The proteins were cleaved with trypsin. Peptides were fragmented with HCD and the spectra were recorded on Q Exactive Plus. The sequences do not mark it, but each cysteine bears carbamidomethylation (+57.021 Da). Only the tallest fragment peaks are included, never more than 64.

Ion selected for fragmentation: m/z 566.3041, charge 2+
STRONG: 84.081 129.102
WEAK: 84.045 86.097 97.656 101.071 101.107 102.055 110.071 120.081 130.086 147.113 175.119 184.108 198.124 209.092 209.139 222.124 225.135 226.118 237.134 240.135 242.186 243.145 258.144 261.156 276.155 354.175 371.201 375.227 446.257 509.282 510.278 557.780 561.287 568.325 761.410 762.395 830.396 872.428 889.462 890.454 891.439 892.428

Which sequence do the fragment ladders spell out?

The precursor's neutral mass is 1130.594 Da, given m/z 566.3041 and charge 2+.

y ladder from the C-terminus, baseline water + proton = 19.018:
y1 147.113: +128.095 = K
y2 276.155: +129.042 = E
y3 375.227: +99.072 = V
y4 446.257: +71.030 = A
y5 561.287: +115.030 = D
y7 761.410: +200.123 = tentatively L/I + S, or T + V, order unknown
y8 889.462: +128.052 = Q
The whole peptide (MH+) lies 242.14 above the last y ion, matching tentatively E + L/I, or K + N, order unknown

b-ion series, N-terminus onward, starting at 1.007 (a proton):
b2 243.145: +242.138 = tentatively E + L/I, or K + N, order unknown
b3 371.201: +128.056 = Q

Sequence with mass gaps: <242.138>Q<200.123>DAVEK.

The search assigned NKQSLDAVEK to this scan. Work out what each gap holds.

- NK: calculated 242.138, observed 242.138
- SL: calculated 200.116, observed 200.123
The whole peptide comes to 1130.593 Da, against 1130.594 measured.

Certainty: firm, 99%
Marked peaks: 84.045 -> imm. E-H2O, 84.081 -> imm. K-NH3, 86.097 -> imm. L/I, 101.071 -> imm. Q, 101.107 -> imm. K, 102.055 -> imm. E, 129.102 -> y_1-H2O, 130.086 -> y_1-NH3, 147.113 -> y_1, 225.135 -> b_2-H2O, 226.118 -> b_2-NH3, 243.145 -> b_2, 258.144 -> y_2-H2O, 276.155 -> y_2, 354.175 -> b_3-NH3, 371.201 -> b_3, 375.227 -> y_3, 446.257 -> y_4, 509.282 -> y_9^2, 561.287 -> y_5, 761.410 -> y_7, 872.428 -> y_8-NH3, 889.462 -> y_8